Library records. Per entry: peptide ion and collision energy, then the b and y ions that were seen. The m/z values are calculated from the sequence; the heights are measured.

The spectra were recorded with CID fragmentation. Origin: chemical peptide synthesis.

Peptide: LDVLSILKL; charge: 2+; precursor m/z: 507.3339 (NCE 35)
229.1183(44.80) b2 / 243.6861(7.18) y4++ / 260.1969(33.11) y2 / 287.2021(0.10) y5++ /
328.1867(52.15) b3 / 343.7442(0.51) y6++ / 373.2809(20.76) y3 / 393.2784(6.50) y7++ /
441.7866(100.00) b8++ / 450.7919(2.77) y8++ / 486.3650(21.46) y4 / 528.3028(20.53) b5 /
573.3970(95.21) y5 / 641.3868(42.16) b6 / 686.4811(68.60) y6 / 754.4709(83.06) b7 /
785.5495(74.07) y7 / 882.5659(59.81) b8 / 900.5764(13.49) y8

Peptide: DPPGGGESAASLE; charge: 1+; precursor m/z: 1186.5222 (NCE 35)
348.1765(0.10) y3 / 367.1612(0.11) b4 / 419.2137(0.06) y4 / 424.1827(0.36) b5 /
481.2041(0.36) b6 / 490.2508(0.12) y5 / 577.2828(0.57) y6 / 610.2467(6.65) b7 /
697.2787(5.71) b8 / 706.3254(1.89) y7 / 763.3469(0.87) y8 / 768.3159(22.56) b9 /
820.3683(1.23) y9 / 839.3530(60.69) b10 / 877.3898(1.13) y10 / 926.3850(39.40) b11 /
974.4425(52.39) y11 / 1039.4691(100.00) b12 / 1071.4952(23.68) y12

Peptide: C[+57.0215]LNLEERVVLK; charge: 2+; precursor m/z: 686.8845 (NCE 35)
260.1969(28.00) y2 / 274.1220(18.58) b2 / 359.2653(9.22) y3 / 372.2423(2.40) y6++ /
388.1649(27.54) b3 / 458.2213(24.65) b7++ / 458.3337(24.65) y4 / 501.2490(14.82) b4 /
507.7555(24.37) b8++ / 550.3271(12.81) y9++ / 557.2897(13.90) b9++ / 606.8691(8.83) y10++ /
613.8317(16.28) b10++ / 614.4348(37.72) y5 / 630.2916(8.81) b5 / 743.4774(41.75) y6 /
759.3342(6.22) b6 / 872.5200(44.41) y7 / 915.4353(15.12) b7 / 985.6041(21.62) y8 /
1014.5037(30.66) b8 / 1099.6470(38.26) y9 / 1113.5721(100.00) b9 / 1212.7311(0.83) y10 /
1226.6561(70.17) b10

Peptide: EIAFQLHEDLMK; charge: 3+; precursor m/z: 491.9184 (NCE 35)
147.1128(0.17) y1 / 243.1339(0.75) b2 / 278.1533(0.16) y2 / 314.1711(0.07) b3 /
318.1571(0.01) y5++ / 386.6866(4.30) y6++ / 391.2374(0.78) y3 / 420.2242(0.06) b7++ /
461.2395(0.16) b4 / 484.7455(0.03) b8++ / 507.2579(100.00) y8++ / 542.2589(0.11) b9++ /
580.7921(75.29) y9++ / 589.2980(0.13) b5 / 598.8010(0.06) b10++ / 616.3106(75.88) y10++ /
635.3069(0.49) y5 / 664.3212(0.05) b11++ / 672.8527(0.15) y11++ / 702.3821(0.04) b6 /
772.3658(0.72) y6 / 885.4499(0.09) y7 / 1013.5084(0.02) y8

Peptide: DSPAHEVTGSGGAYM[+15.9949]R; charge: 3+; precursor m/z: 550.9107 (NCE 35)
175.1190(7.49) y1 / 203.0663(9.69) b2 / 243.1125(4.72) y3++ / 278.6310(9.92) y4++ /
300.1190(1.15) b3 / 307.1418(14.54) y5++ / 319.1324(0.40) b6++ / 322.1544(18.18) y2 /
335.6525(36.82) y6++ / 368.6667(14.20) b7++ / 371.1561(3.58) b4 / 379.1685(25.05) y7++ /
407.6793(35.57) y8++ / 419.1905(18.88) b8++ / 447.7012(23.46) b9++ / 458.2031(42.70) y9++ /
485.2177(100.00) y3 / 491.2173(76.07) b10++ / 507.7373(7.77) y10++ / 508.2150(7.77) b5 /
519.7280(50.88) b11++ / 556.2548(15.93) y4 / 572.2586(1.38) y11++ / 583.7573(49.10) b13++ /
613.2762(97.12) y5 / 637.2576(4.77) b6 / 640.7880(2.25) y12++ / 665.2889(20.17) b14++ /
670.2977(83.40) y6 / 676.3066(2.47) y13++ / 724.8330(76.56) y14++ / 736.3260(40.11) b7 /
738.8066(9.81) b15++ / 757.3298(17.16) y7 / 814.3512(21.23) y8 / 837.3737(34.08) b8 /
894.3952(12.50) b9 / 915.3989(8.14) y9 / 981.4272(16.09) b10 / 1038.4487(4.96) b11 /
1095.4701(1.85) b12 / 1166.5072(1.61) b13

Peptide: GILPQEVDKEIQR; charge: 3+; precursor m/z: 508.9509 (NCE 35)
171.1128(6.69) b2 / 175.1190(0.08) y1 / 208.6344(0.03) y3++ / 273.1557(0.01) y4++ /
284.1969(15.31) b3 / 303.1775(0.54) y2 / 337.2032(0.32) y5++ / 381.2496(0.21) b4 /
394.7167(0.61) y6++ / 416.2616(0.76) y3 / 444.2509(0.39) y7++ / 490.7742(0.68) b9++ /
509.3082(0.02) b5 / 545.3042(0.38) y4 / 555.2955(0.87) b10++ / 572.8015(1.16) y9++ /
611.8375(1.11) b11++ / 621.3279(83.94) y10++ / 638.3508(0.17) b6 / 673.3992(0.23) y5 /
675.8668(0.19) b12++ / 677.8699(100.00) y11++ / 737.4192(0.22) b7 / 788.4261(1.76) y6 /
852.4462(0.12) b8 / 887.4945(0.04) y7 / 1016.5371(0.01) y8 / 1109.5837(0.09) b10

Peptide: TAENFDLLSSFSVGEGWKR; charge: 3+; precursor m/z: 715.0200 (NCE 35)
245.1503(0.35) y3++ / 273.6610(0.51) y4++ / 302.1347(2.11) b3 / 303.2139(0.82) y2 /
338.1823(0.28) y5++ / 366.6930(0.19) y6++ / 416.1776(2.22) b4 / 416.2272(2.22) y7++ /
489.2932(3.04) y3 / 533.2775(1.33) y9++ / 546.3147(3.63) y4 / 563.2460(2.73) b5 /
576.7935(4.46) y10++ / 620.3094(9.19) y11++ / 675.3573(1.59) y5 / 676.8515(18.66) y12++ /
678.2729(6.83) b6 / 732.3787(2.28) y6 / 733.3936(11.63) y13++ / 790.9070(31.52) y14++ /
791.3570(31.52) b7 / 831.4471(0.57) y7 / 864.4412(23.58) y15++ / 904.4411(1.77) b8 /
918.4792(1.01) y8 / 921.4626(35.89) y16++ / 984.9705(1.06) b18++ / 985.9839(100.00) y17++ /
991.4731(1.42) b9 / 1021.5025(4.59) y18++ / 1065.5476(0.10) y9 / 1078.5051(0.39) b10 /
1152.5796(0.81) y10 / 1239.6117(0.08) y11 / 1312.6056(0.11) b12 / 1580.8068(0.05) y14

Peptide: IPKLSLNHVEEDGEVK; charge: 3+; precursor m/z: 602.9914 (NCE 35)
211.1441(4.89) b2 / 216.6263(1.28) y4++ / 246.1812(28.65) y2 / 270.1812(0.99) b5++ /
274.1397(0.17) y5++ / 338.6610(2.19) y6++ / 339.2391(5.16) b3 / 375.2238(4.09) y3 /
403.1823(0.34) y7++ / 432.2453(16.55) y4 / 452.2742(29.90) b8++ / 452.3231(29.90) b4 /
452.7166(29.90) y8++ / 501.8084(42.63) b9++ / 521.2460(17.79) y9++ / 539.3552(10.49) b5 /
547.2722(7.47) y5 / 566.3297(46.49) b10++ / 578.2675(10.54) y10++ / 630.8510(5.34) b11++ /
634.8095(3.49) y11++ / 652.4392(3.03) b6 / 676.3148(17.52) y6 / 678.3255(37.94) y12++ /
688.3644(24.49) b12++ / 716.8752(8.64) b13++ / 734.8676(63.66) y13++ / 766.4822(7.35) b7 /
781.3965(100.00) b14++ / 798.9150(82.81) y14++ / 805.3574(68.40) y7 / 830.9307(19.59) b15++ /
847.4414(71.56) y15++ / 903.5411(5.11) b8 / 904.4258(20.39) y8 / 1002.6095(1.70) b9 /
1041.4847(2.01) y9 / 1131.6521(0.97) b10 / 1155.5277(1.06) y10 / 1375.7216(0.14) b12 /
1432.7430(0.45) b13 / 1468.7278(1.15) y13